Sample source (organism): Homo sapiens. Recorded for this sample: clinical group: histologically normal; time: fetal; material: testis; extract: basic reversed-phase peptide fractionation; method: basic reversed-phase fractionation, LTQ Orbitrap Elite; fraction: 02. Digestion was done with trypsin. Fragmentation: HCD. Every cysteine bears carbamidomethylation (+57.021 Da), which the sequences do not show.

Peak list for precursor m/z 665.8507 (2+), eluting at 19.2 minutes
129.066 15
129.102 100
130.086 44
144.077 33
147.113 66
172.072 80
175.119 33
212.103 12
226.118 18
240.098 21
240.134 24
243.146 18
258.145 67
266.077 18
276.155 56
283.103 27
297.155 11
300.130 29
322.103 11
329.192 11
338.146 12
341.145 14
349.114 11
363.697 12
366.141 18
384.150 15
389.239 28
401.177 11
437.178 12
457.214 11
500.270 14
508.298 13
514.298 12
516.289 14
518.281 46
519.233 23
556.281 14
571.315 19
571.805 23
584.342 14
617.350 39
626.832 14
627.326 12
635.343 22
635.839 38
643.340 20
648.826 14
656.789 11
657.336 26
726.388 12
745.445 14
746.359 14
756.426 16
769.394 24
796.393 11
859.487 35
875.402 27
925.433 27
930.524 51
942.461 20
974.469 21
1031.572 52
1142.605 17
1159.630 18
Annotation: 147.113 -> y1+ +K | 276.155 -> y2+ +E | 389.239 -> y3+ +I | 518.281 -> y4+ +E | 617.350 -> y5+ +V | 745.445 -> y6+ +K | 859.487 -> y7+ +N | 930.524 -> y8+ +A | 1031.572 -> y9+ +T | 516.289 -> y9++ | 1159.630 -> y10+ +Q | 172.072 -> b1+ +(+43.01)-Q | 300.130 -> b2+ +Q | 401.177 -> b3+ +T | 942.461 -> b8+ | 129.102 -> y1-H2O+ | 130.086 -> y1-NH3+ | 258.145 -> y2-H2O+ | 500.270 -> y4-H2O+ | 1142.605 -> y10-NH3+ | 571.315 -> y10-H2O++ | 571.805 -> y10-NH3++ | 283.103 -> b2-NH3+ | 384.150 -> b3-NH3+ | 796.393 -> b7-NH3+ | 925.433 -> b8-NH3+ | 144.077 -> a1+ | 657.336 -> parent-NH3++ | 243.146 -> internal NK
Proposed peptide: (+43.01)-QQTANKVEIEK
Posterior probability: 99%
Other contenders: none in contention
Formula: C55H95N17O21
Calculated monoisotopic mass: 1329.6888 Da
Share of listed intensity explained: 63%
From protein: Rab GTPase-activating protein 1 (RABGAP1, Q9Y3P9)
Protein positions: 951-961
Species: Homo sapiens
Neutral mass: 1329.687 Da